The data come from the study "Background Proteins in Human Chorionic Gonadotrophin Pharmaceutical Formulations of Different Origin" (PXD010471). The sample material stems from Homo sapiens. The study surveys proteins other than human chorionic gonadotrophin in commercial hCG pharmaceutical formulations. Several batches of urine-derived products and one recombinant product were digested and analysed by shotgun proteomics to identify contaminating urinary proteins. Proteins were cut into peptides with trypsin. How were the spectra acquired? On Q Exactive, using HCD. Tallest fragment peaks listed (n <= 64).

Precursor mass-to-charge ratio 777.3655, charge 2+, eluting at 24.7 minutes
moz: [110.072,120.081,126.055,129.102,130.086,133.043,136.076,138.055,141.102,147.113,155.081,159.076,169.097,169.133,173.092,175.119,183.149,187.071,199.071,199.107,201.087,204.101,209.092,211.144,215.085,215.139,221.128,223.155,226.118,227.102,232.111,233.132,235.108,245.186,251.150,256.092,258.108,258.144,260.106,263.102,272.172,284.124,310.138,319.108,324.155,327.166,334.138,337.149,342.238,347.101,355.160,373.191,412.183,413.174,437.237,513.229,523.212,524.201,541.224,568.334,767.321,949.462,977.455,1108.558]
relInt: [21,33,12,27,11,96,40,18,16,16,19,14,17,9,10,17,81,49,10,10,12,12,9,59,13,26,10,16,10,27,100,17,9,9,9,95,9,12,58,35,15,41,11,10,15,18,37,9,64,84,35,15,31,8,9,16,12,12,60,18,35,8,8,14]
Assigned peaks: 245.186 y2, 342.238 y3, 568.334 y5, 1108.558 y10, 187.071 b2, 347.101 b3, 159.076 a2, 319.108 a3, 133.043 imm C(cam)
Best hit: GEC(+57.02)VPGEQEPEPIL (70%); none of these (30%)